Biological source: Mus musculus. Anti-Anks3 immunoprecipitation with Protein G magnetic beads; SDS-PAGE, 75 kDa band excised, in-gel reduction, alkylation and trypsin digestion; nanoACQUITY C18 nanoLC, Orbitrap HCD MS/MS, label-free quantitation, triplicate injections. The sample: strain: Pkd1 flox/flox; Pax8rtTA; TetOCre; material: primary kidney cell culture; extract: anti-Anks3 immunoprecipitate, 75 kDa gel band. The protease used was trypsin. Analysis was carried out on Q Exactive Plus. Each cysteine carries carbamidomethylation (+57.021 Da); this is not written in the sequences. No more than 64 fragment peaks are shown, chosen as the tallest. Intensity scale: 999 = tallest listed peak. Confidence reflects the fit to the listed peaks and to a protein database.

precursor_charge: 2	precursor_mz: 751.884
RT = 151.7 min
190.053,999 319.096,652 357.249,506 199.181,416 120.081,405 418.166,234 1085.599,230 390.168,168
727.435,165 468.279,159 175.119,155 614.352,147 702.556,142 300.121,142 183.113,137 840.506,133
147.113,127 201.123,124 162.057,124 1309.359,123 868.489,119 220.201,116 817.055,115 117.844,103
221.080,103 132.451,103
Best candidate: [Acetyl]-M[Oxidation]EVMNLIEQPIK [firm]
Modifications: acetylation on the N-terminus and oxidation on M1 | Molecular formula: C65H111N15O21S2 | Monoisotopic mass: 1501.7520 Da | Intensity explained: 59% | Bonds covered: 7 of 11 | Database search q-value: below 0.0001 | Source protein: Junction plakoglobin (Jup, Q02257) | Position in protein: 1-12 | Measured neutral mass: 1501.753 Da | Order taken from the database: M4-L6, E8-Q9, P10-I11
What each peak is: 147.113 y1, 162.057 a1, 190.053 b1, 319.096 b2, 357.249 y3, 390.168 a3, 418.166 b3, 468.279 y4-17, 614.352 y5, 727.435 y6, 1085.599 y9